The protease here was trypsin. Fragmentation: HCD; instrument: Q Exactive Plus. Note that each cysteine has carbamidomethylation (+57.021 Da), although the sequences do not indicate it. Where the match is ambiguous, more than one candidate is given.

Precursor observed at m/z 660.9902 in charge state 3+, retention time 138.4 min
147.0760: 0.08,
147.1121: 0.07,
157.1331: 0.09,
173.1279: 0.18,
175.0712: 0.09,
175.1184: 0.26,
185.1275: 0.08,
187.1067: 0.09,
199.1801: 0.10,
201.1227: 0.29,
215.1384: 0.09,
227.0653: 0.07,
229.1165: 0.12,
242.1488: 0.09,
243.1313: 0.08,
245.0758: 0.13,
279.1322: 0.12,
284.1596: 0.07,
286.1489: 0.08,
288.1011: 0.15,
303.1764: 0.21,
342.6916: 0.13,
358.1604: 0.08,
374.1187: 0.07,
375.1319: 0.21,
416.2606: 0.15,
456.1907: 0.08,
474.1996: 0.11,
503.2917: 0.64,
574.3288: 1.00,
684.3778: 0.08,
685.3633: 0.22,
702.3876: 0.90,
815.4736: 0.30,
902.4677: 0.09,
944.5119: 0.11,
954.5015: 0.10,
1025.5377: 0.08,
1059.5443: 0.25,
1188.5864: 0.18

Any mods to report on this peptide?
No, none to report.

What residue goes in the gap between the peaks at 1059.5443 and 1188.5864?
It works out to 129.0421, which fits glutamate (E) (residue mass 129.0426).

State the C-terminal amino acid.
Arginine, R.

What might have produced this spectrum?
#1 SSMSVTSLEDELQASIQR: 99%

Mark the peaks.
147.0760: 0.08 a2,
147.1121: 0.07 ?,
157.1331: 0.09 ?,
173.1279: 0.18 int VT-CO,
175.0712: 0.09 b2,
175.1184: 0.26 y1,
185.1275: 0.08 ?,
187.1067: 0.09 int SV,
199.1801: 0.10 ?,
201.1227: 0.29 int VT,
215.1384: 0.09 int LE-CO,
227.0653: 0.07 int ED-H2O,
229.1165: 0.12 ?,
242.1488: 0.09 int LQ,
243.1313: 0.08 int LE,
245.0758: 0.13 int ED,
279.1322: 0.12 ?,
284.1596: 0.07 ?,
286.1489: 0.08 y2-NH3,
288.1011: 0.15 b3-H2O,
303.1764: 0.21 y2,
342.6916: 0.13 y6-H2O^2,
358.1604: 0.08 int LED,
374.1187: 0.07 int EDE,
375.1319: 0.21 b4-H2O,
416.2606: 0.15 y3,
456.1907: 0.08 ?,
474.1996: 0.11 b5-H2O,
503.2917: 0.64 y4,
574.3288: 1.00 y5,
684.3778: 0.08 y6-H2O,
685.3633: 0.22 y6-NH3,
702.3876: 0.90 y6,
815.4736: 0.30 y7,
902.4677: 0.09 ?,
944.5119: 0.11 y8,
954.5015: 0.10 ?,
1025.5377: 0.08 ?,
1059.5443: 0.25 y9,
1188.5864: 0.18 y10

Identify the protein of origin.
Sideroflexin-1 (Sfxn1, Q99JR1), residues 291 to 308.

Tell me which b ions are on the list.
b2.

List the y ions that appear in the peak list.
y1, y2, y3, y4, y5, y6, y7, y8, y9 and y10.